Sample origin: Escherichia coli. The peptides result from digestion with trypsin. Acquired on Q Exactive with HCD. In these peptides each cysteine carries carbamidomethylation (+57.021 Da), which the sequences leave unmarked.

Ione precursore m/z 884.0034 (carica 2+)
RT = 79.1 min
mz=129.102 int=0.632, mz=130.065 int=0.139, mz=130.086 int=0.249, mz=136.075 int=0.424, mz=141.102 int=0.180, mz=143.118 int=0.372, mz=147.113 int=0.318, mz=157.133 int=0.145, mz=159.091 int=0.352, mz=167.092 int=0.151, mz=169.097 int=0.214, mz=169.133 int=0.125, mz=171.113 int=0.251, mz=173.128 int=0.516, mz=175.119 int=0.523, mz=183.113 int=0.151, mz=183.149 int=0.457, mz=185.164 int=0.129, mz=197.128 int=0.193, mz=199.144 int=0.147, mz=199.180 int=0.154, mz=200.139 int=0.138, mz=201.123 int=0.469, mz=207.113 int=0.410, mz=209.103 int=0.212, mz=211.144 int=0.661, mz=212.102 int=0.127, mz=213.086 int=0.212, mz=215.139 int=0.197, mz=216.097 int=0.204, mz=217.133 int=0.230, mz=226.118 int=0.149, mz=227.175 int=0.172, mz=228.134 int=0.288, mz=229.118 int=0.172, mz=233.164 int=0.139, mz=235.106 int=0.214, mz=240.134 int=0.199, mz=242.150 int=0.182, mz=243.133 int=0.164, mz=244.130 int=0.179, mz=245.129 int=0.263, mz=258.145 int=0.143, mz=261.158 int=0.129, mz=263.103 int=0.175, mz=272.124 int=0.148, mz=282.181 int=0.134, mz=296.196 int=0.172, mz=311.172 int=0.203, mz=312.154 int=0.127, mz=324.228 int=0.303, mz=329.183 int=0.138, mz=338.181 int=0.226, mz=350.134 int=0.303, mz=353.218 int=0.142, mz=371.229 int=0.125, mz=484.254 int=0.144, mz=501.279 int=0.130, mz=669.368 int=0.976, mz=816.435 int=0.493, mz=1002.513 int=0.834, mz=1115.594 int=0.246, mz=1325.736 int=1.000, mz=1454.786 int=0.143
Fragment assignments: {"175.119": "y(1)+ +R", "501.279": "y(5)+", "669.368": "y(7)+ +PA", "816.435": "y(8)+ +F", "1002.513": "y(9)+ +W", "1115.594": "y(10)+ +I", "1325.736": "y(12)+ +PL", "201.123": "b(2)+ +SL", "371.229": "b(4)+ +LG", "484.254": "y(5)-NH3+", "183.113": "b(2)-H2O+", "296.196": "b(3)-H2O+", "353.218": "b(4)-H2O+", "173.128": "a(2)+", "226.118": "internal-GAP", "240.134": "internal-APA", "242.150": "internal-LGA", "282.181": "internal-APL", "311.172": "internal-APAA", "324.228": "internal-PLI", "159.091": "W immonium"}
Rank 1: SLLGAPLIWFPAPAASR
Est. probability: 99%
Modifications: none
Monoisotopic mass: 1765.9879 Da
Precursor mass error: +2.4 ppm
Share of listed intensity explained: 43%
Backbone bonds with an ion: 9 of 16
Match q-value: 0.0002
Species: Escherichia coli
Measured neutral mass: 1765.992 Da